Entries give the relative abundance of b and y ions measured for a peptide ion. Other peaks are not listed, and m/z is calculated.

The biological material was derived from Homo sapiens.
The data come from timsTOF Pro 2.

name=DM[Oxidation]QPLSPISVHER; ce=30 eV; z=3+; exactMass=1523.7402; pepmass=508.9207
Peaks
263.070;0.28 "b2"
304.162;0.25 "y2"
370.706;0.13 "y6²⁺"
391.128;0.26 "b3"
419.233;0.28 "y7²⁺"
441.220;0.55 "y3"
462.749;0.67 "y8²⁺"
488.181;0.21 "b4"
519.291;0.27 "y9²⁺"
540.289;0.41 "y4"
567.817;0.30 "y10²⁺"
601.265;0.23 "b5"
611.300;0.18 "b11²⁺"
627.321;1.00 "y5"
631.846;0.18 "y11²⁺"
688.297;0.19 "b6"
705.364;0.12 "y12²⁺"
740.405;0.22 "y6"
785.350;0.17 "b7"
837.458;0.28 "y7"
924.490;0.26 "y8"
1037.574;0.28 "y9"

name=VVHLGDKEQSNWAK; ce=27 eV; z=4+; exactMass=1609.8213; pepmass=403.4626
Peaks
218.150;0.70 "y2"
336.203;0.42 "b3"
404.229;1.00 "y3"
439.740;0.56 "b8²⁺"
553.267;0.45 "y9²⁺"
604.307;0.68 "b11²⁺"
605.304;0.34 "y5"
638.320;0.59 "y11²⁺"
733.363;0.37 "y6"
862.405;0.52 "y7"
878.473;0.63 "b8"
1162.549;0.16 "y10"

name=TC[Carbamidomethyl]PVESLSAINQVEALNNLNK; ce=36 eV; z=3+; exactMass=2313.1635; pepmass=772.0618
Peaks
374.240;0.93 "y3"
488.283;0.41 "y4"
571.812;0.72 "y10²⁺"
587.249;0.42 "b5"
602.326;0.48 "y5"
628.833;1.00 "y11²⁺"
674.281;0.68 "b6"
685.375;0.56 "y12²⁺"
715.410;0.50 "y6"
786.447;0.58 "y7"
787.365;0.44 "b7"
874.398;0.58 "b8"
915.489;0.77 "y8"
1014.558;0.49 "y9"
1027.050;0.94 "y19²⁺"
1058.519;0.50 "b10"
1142.616;0.69 "y10"
1172.562;0.71 "b11"

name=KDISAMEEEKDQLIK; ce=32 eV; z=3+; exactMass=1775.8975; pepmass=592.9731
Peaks
244.129;0.77 "b2"
260.197;0.52 "y2"
357.213;0.68 "b3"
372.734;0.59 "y6²⁺"
388.186;0.15 "b7²⁺"
444.245;0.44 "b4"
452.708;0.82 "b8²⁺"
501.340;0.47 "y4"
515.282;0.32 "b5"
616.366;0.91 "y5"
631.818;0.77 "y10²⁺"
638.790;1.00 "b11²⁺"
646.323;0.58 "b6"
702.819;0.82 "b12²⁺"
710.853;0.35 "y12²⁺"
744.461;0.55 "y6"
759.361;0.54 "b13²⁺"
767.395;0.69 "y13²⁺"
775.365;0.77 "b7"
824.909;0.74 "y14²⁺"
873.504;0.29 "y7"
904.408;0.59 "b8"
1002.547;0.62 "y8"
1131.589;0.51 "y9"
1262.630;0.76 "y10"

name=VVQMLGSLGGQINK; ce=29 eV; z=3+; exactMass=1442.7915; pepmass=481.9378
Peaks
261.156;0.51 "y2"
327.203;0.67 "b3"
365.216;0.63 "y7²⁺"
374.240;0.31 "y3"
458.243;0.50 "b4"
502.298;0.31 "y4"
559.305;0.43 "y11²⁺"
559.320;0.45 "y5"
571.327;0.21 "b5"
616.341;1.00 "y6"
628.349;0.52 "b6"
729.425;0.73 "y7"
816.457;0.36 "y8"
873.479;0.47 "y9"

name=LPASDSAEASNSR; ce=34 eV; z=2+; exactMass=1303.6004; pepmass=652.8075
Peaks
534.263;1.00 "y5"
571.272;0.83 "b6"
663.306;0.54 "y6"
734.343;0.55 "y7"
936.402;0.57 "y9"
1023.434;0.74 "y10"
1094.471;0.59 "y11"
1191.524;0.38 "y12"

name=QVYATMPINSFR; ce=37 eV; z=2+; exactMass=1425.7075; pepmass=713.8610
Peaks
228.134;0.62 "b2"
391.198;0.76 "b3"
462.235;0.50 "b4"
523.262;0.39 "y4"
563.282;0.73 "b5"
694.323;0.45 "b6"
733.399;1.00 "y6"
864.440;0.14 "y7"
965.487;0.29 "y8"
1036.524;0.31 "y9"
1199.588;0.37 "y10"

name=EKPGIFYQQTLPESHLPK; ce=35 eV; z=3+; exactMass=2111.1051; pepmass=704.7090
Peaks
244.166;0.35 "y2"
258.145;0.60 "b2"
355.198;0.38 "b3"
357.250;0.70 "y3"
404.222;0.45 "y7²⁺"
482.250;0.37 "b8²⁺"
525.303;0.57 "b5"
575.317;0.82 "y10²⁺"
581.341;0.41 "y5"
639.346;0.45 "y11²⁺"
672.372;0.48 "b6"
710.383;0.25 "y6"
807.436;1.00 "y7"
835.435;0.39 "b7"
920.520;0.28 "y8"
927.991;0.56 "y16²⁺"
934.981;0.20 "b16²⁺"
963.493;0.23 "b8"
983.507;0.16 "b17²⁺"
1021.568;0.34 "y9"
1091.552;0.25 "b9"
1149.626;0.24 "y10"
1192.600;0.47 "b10"

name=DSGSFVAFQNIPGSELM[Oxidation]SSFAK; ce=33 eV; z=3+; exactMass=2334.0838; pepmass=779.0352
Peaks
494.188;0.30 "b5"
585.279;1.00 "y11²⁺"
593.257;0.25 "b6"
664.294;0.42 "b7"
686.318;0.35 "y6"
799.402;0.10 "y7"
811.362;0.25 "b8"
928.444;0.35 "y8"
939.421;0.45 "b9"
1015.477;0.44 "y9"
1053.464;0.60 "b10"
1166.548;0.03 "b11"
1169.551;0.52 "y11"
1282.635;0.20 "y12"

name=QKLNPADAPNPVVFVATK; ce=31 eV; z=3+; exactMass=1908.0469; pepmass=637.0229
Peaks
319.198;0.38 "y3"
384.206;0.48 "b7²⁺"
418.266;0.56 "y4"
419.725;0.80 "b8²⁺"
430.766;0.84 "y8²⁺"
468.251;0.14 "b9²⁺"
484.288;0.76 "b4"
525.272;0.52 "b10²⁺"
536.313;1.00 "y10²⁺"
565.334;0.53 "y5"
571.832;0.60 "y11²⁺"
573.799;0.35 "b11²⁺"
623.333;0.55 "b12²⁺"
664.403;0.86 "y6"
713.390;0.27 "y14²⁺"
763.471;0.39 "y7"
767.405;0.46 "b7"
838.442;0.71 "b8"
860.524;0.43 "y8"
935.495;0.34 "b9"
974.567;0.36 "y9"
1049.537;0.33 "b10"
1071.620;0.41 "y10"
1257.684;0.58 "y12"